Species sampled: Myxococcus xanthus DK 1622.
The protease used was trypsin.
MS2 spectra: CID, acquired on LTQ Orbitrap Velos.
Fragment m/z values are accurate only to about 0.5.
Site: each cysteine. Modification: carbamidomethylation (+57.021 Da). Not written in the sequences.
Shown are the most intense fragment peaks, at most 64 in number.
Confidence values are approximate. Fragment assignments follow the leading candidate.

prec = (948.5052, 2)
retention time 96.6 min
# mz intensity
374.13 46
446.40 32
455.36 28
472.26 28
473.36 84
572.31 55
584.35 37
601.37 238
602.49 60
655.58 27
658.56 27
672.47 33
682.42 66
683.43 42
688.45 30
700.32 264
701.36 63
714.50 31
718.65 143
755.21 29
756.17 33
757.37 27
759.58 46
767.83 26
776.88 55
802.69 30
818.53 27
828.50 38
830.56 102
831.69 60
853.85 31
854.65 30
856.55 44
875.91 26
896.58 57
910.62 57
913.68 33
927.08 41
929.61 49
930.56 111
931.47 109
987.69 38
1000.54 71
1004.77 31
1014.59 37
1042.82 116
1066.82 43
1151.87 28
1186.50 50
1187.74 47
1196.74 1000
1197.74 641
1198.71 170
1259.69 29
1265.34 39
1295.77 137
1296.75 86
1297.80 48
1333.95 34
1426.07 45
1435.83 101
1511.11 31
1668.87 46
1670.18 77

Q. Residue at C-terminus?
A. That is lysine (K).

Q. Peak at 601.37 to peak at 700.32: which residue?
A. Gap of 98.95 observed, consistent with residue mass 99.07 for valine (V).

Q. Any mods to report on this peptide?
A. No, none.

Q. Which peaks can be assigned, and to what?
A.
1196.74  y12
1197.74  y12 13C
700.32  b6
601.37  b5
1295.77  y13
830.56  y8
1296.75  y13 13C
1000.54  y10
682.42  b6-H2O
701.36  b6 13C
831.69  y8 13C
602.49  b5 13C
896.58  b8
929.61  y9
1668.87  y16
759.58  y7
584.35  b5-NH3
672.47  a6
446.40  y4
688.45  y6
455.36  b4-NH3
472.26  b4

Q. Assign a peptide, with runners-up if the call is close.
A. VQDEEVPVAVAALEALDK [99%]

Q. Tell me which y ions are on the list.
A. y4, y6, y7, y8, y9, y10, y12, y13 and y16.

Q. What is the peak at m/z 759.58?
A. That peak, m/z 759.58, is y7: the last 7 residues (ALEALDK), charge 1+.

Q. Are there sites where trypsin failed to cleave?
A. No missed sites.